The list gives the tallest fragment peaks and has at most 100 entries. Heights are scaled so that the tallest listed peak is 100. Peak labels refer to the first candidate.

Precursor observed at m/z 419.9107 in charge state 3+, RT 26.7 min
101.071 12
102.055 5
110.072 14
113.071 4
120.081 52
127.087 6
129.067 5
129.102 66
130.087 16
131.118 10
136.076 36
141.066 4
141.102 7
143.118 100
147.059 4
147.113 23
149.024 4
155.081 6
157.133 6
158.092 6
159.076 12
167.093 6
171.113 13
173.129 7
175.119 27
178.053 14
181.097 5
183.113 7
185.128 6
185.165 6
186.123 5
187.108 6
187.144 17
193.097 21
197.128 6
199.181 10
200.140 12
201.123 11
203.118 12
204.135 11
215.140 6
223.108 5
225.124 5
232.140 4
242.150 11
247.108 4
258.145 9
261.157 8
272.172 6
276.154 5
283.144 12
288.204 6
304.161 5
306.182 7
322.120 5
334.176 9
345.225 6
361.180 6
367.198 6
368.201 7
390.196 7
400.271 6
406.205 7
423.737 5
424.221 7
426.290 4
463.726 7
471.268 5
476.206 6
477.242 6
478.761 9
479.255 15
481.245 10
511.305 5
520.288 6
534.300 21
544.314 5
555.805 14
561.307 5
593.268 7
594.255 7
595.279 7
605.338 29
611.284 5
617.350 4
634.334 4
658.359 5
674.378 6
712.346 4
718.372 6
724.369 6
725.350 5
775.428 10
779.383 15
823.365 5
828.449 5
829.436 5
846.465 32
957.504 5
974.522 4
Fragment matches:
y1 +K 147.113
y2 +E 276.154
y5 +LRE 674.378
y6 +T 775.428
y7 +A 846.465
y7^2 423.737
y8 +Q 974.522
y9^2 +L 544.314
b2 +AV 171.113
y1-H2O 129.102
y1-NH3 130.087
y2-H2O 258.145
y7-H2O 828.449
y7-NH3 829.436
y8-NH3 957.504
y8-H2O^2 478.761
y8-NH3^2 479.255
a2 143.118
imm(Q) 101.071
imm(E) 102.055
Candidates, best first:
1) AVLQATLREEK	very high, 99%
Molecular formula: C54H96N16O18 | Intensity explained: 33% | Cleavages seen: 7 of 10

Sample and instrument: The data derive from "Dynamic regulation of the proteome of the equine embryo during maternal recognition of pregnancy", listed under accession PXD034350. Source organism: Equus caballus. Sample details: material: embryo (conceptus). Proteins were proteolysed with trypsin. For these measurements the instrument was Q Exactive HF and fragmentation was done by HCD.